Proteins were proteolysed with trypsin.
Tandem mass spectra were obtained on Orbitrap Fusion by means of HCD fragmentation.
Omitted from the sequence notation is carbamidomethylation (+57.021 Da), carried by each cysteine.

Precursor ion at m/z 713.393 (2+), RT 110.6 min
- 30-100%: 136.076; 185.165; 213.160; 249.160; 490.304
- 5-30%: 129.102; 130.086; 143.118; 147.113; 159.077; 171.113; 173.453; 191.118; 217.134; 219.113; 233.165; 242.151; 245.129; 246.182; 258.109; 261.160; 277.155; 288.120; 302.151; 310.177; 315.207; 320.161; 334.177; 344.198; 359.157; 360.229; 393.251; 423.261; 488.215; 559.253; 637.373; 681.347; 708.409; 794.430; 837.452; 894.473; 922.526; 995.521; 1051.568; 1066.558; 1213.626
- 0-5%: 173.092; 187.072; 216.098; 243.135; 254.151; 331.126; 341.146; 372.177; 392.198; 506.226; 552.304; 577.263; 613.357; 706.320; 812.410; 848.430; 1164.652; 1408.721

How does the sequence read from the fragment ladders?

A precursor at m/z 713.393 with charge 2+ means a neutral mass of 1424.771 Da.

y-ion ladder, read starting at the C-terminus, from H2O plus a proton (19.018):
y1 147.113: +128.095 = K
y2 246.182: +99.069 = V
y3 393.251: +147.069 = F
y4 490.304: +97.053 = P
y5 637.373: +147.069 = F
y6 708.409: +71.036 = A
y7 837.452: +129.043 = E
y8 894.473: +57.021 = G
y9 995.521: +101.048 = T
y10 1066.558: +71.037 = A
y11 1213.626: +147.068 = F
Subtract the last y ion from the whole peptide (MH+): 212.15 = tentatively L/I + V, order unknown

b series read N-terminus first; origin at a proton (1.007):
b2 213.160: +212.153 = tentatively L/I + V, order unknown
b3 360.229: +147.069 = F

Together the steps give <gap 212.153>FATGEAFPFVK, with each open stretch written as its mass.

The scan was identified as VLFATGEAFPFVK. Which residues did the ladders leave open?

VL accounts for the 212.153 gap (calc. 212.152).
Total: 1424.770 Da calculated, 1424.771 Da from the precursor.

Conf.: 0.99
Fragment matches:
129.102	y(1)-H2O
130.086	y(1)-NH3
147.113	y(1)
159.077	internal TG
173.092	internal AT
185.165	a(2)
187.072	internal GE
191.118	internal FA-CO
213.160	b(2)
217.134	internal FP-CO
219.113	internal FA
233.165	internal LF-CO
245.129	internal FP
246.182	y(2)
258.109	internal GEA
261.160	internal LF
288.120	internal TGE
302.151	internal FAT-H2O
320.161	internal FAT
344.198	internal PFV
359.157	internal ATGE
360.229	b(3)
392.198	internal FPF
393.251	y(3)
490.304	y(4)
637.373	y(5)
708.409	y(6)
837.452	y(7)
894.473	y(8)
995.521	y(9)
1066.558	y(10)
1213.626	y(11)
Probably mixed in: YLGIASQDELEKLEELYK (3+, m/z 714.37): b(2) 277.155, y(2) 310.177, b(3) 334.177, y(3) 423.261, y(4) 552.304, y(5) 681.347, y(6) 794.430, y(7) 922.526, y(8) 1051.568, y(9) 1164.652, y(11) 1408.721